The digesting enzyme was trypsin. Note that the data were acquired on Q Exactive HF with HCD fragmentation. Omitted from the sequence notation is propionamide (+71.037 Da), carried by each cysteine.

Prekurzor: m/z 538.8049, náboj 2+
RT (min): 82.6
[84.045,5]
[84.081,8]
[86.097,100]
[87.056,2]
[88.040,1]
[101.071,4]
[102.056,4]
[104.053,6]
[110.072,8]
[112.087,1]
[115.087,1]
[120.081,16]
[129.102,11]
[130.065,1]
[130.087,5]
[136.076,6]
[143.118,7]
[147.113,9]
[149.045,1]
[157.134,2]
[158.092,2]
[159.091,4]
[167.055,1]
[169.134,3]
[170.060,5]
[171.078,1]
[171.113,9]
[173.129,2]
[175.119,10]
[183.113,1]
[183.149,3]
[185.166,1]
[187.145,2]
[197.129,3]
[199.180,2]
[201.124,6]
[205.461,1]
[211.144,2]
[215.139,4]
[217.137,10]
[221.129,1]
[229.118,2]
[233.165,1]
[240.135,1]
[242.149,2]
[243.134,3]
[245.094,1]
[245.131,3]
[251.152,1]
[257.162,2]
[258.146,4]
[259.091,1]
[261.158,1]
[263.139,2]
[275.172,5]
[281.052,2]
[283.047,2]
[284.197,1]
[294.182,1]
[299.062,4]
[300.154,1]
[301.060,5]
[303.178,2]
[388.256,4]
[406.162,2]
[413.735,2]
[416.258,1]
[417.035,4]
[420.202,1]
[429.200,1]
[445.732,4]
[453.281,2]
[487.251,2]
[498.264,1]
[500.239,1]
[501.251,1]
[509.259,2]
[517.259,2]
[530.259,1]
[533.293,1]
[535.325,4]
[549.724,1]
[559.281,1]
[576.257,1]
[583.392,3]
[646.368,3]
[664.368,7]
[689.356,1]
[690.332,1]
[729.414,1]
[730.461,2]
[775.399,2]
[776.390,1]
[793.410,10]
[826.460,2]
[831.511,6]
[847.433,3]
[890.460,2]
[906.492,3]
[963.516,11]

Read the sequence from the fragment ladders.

The precursor has m/z 538.8049 and charge 2+, which gives a neutral mass of 1075.595 Da.

y series | from C-terminus | start H2O + H+ (19.018):
y1 147.113: +128.095 = K
y2 275.172: +128.059 = Q
y3 388.256: +113.084 = L/I
y4 535.325: +147.069 = F
y5 664.368: +129.043 = E
y6 793.410: +129.042 = E
y7 906.492: +113.082 = L/I
y8 963.516: +57.024 = G
Interval from the last y ion to the full peptide (MH+): 113.09 = L/I

b-ion ladder, read starting at the N-terminus, from a single proton (1.007):
b2 171.113: +170.106 = perhaps A + V, or G + L/I (order unknown)
b3 284.197: +113.084 = L/I
b 689.356: +405.159 = a gap, not read here
Last b ion to MH+ minus water: 369.24 = a gap, not read here

Calculated mass 1075.591 Da; matched peptide LGLEEFLQK. The mass differences alone cannot distinguish L from I.

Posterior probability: 99%
Identified fragments: 86.097 -> imm. L/I, 120.081 -> imm. F, 129.102 -> y1-H2O, 963.516 -> y8, 793.410 -> y6, 171.113 -> b2, 147.113 -> y1, 84.081 -> imm. K-NH3, 143.118 -> a2, 664.368 -> y5, 84.045 -> imm. E-H2O, 130.087 -> y1-NH3, 275.172 -> y2, 215.139 -> int. LE-CO, 535.325 -> y4, 101.071 -> imm. Q, 258.146 -> y2-NH3, 388.256 -> y3, 102.056 -> imm. E, 243.134 -> int. LE, 906.492 -> y7, 775.399 -> y6-H2O, 257.162 -> y2-H2O, 406.162 -> int. EEF, 242.149 -> int. LQ, 284.197 -> b3, 259.091 -> int. EE, 776.390 -> y6-NH3, 689.356 -> b6, 300.154 -> int. GLE, 261.158 -> int. FL, 429.200 -> int. GLEE, 233.165 -> int. FL-CO